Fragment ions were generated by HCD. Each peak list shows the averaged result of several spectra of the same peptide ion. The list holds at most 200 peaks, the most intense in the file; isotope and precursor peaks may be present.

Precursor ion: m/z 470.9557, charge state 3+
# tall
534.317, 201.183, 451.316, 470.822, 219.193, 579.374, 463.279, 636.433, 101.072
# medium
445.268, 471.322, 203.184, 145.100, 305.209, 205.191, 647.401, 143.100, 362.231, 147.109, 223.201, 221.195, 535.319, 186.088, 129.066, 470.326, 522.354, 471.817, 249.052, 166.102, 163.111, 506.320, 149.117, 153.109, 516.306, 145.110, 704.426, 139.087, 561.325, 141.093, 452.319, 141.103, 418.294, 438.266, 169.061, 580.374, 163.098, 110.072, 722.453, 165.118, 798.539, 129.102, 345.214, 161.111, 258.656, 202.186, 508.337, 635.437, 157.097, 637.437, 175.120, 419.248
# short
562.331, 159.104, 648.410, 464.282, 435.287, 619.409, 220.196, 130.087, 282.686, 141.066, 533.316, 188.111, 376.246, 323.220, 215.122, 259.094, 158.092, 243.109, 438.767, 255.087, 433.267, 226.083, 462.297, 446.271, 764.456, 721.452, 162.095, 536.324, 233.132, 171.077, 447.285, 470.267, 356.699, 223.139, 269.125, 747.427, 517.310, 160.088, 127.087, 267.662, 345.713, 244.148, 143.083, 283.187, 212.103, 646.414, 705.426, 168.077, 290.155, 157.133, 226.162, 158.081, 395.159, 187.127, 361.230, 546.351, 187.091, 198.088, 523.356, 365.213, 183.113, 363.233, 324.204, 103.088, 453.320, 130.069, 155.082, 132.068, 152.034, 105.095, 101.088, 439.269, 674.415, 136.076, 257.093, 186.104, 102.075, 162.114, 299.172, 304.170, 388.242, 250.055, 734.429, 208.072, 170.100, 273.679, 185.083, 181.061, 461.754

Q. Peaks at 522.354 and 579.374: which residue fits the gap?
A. The gap comes to 57.020. The residue that fits is glycine (G), residue mass 57.021.

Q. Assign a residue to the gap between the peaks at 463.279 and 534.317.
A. gap=71.038; residue=alanine (A); residue mass=71.037

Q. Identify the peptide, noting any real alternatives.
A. (+304.21)-GTALGQGAK(+304.21)
Estimated probability: 99%

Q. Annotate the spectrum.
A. y1 (451.316); y1(2+) (226.162); y2 (522.354); y3 (579.374); y5 (764.456); b1 (362.231); b2 (463.279); b3 (534.317); b4 (647.401); b5 (704.426); y5-17 (747.427); b2-18 (445.268); b3-18 (516.306); a2 (435.287); a3 (506.320); a4 (619.409); int. GQG (243.109); int. LGQ (299.172); immonium Q (101.072); intact tag (305.209); immonium Q 13C (102.075); b1 13C (363.233); b2-18 13C (446.271); y1 13C (452.319); y1 13C2 (453.320); b2 13C (464.282); b3-18 13C (517.310); y2 13C (523.356); b3 13C (535.319); b3 13C2 (536.324); y3 13C (580.374); b4 13C (648.410); b5 13C (705.426)

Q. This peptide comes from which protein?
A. Multifunctional Ser/Thr-tRNA deacylase ProXp-y (proXp-y, P64483), residues 44 to 52.